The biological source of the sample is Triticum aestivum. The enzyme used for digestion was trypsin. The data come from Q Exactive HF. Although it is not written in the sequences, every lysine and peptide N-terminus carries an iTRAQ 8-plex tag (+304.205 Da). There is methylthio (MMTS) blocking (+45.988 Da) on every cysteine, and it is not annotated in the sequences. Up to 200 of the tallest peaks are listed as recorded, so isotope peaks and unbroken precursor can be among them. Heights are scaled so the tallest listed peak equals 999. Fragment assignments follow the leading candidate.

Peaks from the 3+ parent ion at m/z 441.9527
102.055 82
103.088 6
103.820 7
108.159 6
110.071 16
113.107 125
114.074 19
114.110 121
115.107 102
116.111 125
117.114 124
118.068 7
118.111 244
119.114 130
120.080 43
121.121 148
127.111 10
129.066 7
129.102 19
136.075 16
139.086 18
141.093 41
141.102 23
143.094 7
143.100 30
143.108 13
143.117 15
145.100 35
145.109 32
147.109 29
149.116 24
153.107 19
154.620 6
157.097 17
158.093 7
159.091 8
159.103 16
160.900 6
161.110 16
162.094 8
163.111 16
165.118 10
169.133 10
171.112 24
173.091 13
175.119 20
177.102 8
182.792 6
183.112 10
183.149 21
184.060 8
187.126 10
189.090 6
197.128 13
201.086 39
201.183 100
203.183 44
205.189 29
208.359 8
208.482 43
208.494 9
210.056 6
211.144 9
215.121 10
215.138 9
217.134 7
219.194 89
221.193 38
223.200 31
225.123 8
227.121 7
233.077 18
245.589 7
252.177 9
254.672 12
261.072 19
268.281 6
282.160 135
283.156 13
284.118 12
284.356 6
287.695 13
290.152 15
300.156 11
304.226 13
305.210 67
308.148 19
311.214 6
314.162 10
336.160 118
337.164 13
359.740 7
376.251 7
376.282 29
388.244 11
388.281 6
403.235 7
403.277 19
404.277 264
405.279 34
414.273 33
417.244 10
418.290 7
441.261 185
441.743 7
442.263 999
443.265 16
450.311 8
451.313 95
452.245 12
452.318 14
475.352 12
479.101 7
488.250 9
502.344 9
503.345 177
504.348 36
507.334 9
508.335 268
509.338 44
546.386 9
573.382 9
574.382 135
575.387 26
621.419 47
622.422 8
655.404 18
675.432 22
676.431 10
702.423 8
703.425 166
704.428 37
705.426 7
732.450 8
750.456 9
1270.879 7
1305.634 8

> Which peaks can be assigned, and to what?
508.335: y2; 404.277: b1; 118.111: reporter ion; 503.345: b2; 703.425: b4; 121.121: reporter ion; 574.382: b3; 119.114: reporter ion; 113.107: reporter ion; 116.111: reporter ion; 117.114: reporter ion; 114.110: reporter ion; 115.107: reporter ion; 451.313: y1; 102.055: imm E; 305.210: tag ion; 621.419: y3; 509.338: y2 iso1; 704.428: b4 iso1; 504.348: b2 iso1; 405.279: b1 iso1; 376.282: a1; 575.387: b3 iso1; 675.432: a4; 452.318: y1 iso1; 254.672: y2 2+; 475.352: a2; 676.431: a4 iso1; 750.456: y4; 546.386: a3; 622.422: y3 iso1; 732.450: y4-H2O; 705.426: b4 iso2; 311.214: y3 2+

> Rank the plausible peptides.
VVAELGK - 99%

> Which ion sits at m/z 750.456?
Assignment for m/z 750.456: y4, i.e. the last 4 residues (ELGK), charge 1+.